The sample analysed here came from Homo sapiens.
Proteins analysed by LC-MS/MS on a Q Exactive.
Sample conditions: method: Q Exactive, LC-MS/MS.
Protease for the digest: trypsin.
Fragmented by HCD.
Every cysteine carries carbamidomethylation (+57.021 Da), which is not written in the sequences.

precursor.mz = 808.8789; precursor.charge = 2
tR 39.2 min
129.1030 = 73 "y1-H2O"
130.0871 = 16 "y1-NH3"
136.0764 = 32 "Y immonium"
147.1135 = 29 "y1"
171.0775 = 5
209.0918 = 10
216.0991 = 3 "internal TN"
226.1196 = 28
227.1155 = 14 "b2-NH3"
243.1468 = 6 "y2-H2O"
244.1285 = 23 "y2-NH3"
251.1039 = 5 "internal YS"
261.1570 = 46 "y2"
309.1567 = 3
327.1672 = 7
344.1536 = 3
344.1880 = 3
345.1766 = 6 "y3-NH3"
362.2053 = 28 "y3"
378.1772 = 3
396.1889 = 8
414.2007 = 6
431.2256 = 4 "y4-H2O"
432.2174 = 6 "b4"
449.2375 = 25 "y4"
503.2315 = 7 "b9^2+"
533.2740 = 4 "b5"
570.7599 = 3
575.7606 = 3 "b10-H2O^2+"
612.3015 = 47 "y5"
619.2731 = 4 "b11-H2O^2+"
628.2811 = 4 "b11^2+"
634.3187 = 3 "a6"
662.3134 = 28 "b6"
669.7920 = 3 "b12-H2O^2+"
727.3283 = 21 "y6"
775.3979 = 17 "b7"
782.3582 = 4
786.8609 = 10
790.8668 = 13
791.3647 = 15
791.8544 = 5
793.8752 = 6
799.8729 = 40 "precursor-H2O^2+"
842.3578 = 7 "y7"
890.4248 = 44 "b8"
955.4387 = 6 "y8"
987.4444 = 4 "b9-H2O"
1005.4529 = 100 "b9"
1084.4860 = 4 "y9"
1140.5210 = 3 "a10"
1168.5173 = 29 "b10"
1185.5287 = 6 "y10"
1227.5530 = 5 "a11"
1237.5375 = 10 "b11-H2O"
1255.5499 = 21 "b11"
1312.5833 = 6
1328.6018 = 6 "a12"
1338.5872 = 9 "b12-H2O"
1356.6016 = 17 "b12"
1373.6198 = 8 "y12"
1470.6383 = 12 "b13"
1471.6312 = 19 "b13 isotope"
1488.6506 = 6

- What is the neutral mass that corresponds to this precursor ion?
  Result 1615.743 Da; calc: (m/z − 1.00728) × 2.

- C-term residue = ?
  Lysine, symbol K.

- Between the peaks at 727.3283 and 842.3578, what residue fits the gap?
  A gap of 115.0295 fits aspartate (D), residue mass 115.0269.

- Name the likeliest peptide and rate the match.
  SRSTTELDDYSTNK (99%)

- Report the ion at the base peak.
  The annotation at m/z 1005.4529 is b9, which stands for the first 9 residues (SRSTTELDD), charge 1+.

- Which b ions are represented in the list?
  b4, b5, b6, b7, b8, b9, b10, b11, b12 and b13.

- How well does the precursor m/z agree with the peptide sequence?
  The error is +6.6 ppm relative to the theoretical m/z of 808.8736.

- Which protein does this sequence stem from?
  LIM domain only protein 7 (LMO7, Q8WWI1), residues 1421 to 1434.